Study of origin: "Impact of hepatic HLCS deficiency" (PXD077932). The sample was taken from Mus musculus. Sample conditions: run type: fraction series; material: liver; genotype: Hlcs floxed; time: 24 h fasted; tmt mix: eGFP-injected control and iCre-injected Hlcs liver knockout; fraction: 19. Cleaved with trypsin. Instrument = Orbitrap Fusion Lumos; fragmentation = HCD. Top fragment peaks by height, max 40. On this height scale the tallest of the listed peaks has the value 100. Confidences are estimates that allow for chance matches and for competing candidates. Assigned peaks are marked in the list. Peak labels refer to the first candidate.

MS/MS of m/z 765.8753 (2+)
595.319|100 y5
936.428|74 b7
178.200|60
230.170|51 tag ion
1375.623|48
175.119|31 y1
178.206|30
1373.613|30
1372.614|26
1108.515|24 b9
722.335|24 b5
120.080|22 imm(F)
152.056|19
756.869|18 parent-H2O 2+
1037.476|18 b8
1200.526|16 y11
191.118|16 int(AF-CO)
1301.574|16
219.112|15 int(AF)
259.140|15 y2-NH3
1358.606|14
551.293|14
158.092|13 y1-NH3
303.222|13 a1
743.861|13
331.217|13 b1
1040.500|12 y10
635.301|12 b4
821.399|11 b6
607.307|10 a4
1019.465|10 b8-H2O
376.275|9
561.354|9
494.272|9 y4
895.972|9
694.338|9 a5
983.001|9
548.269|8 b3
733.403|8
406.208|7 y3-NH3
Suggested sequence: (+229.16)-TC(+57.02)GSSVDTAFTR
Match probability: 99%
Bond coverage: 10 of 11; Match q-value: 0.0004; Protein: Pantetheinase (Vnn1, Q9Z0K8); Species: Mus musculus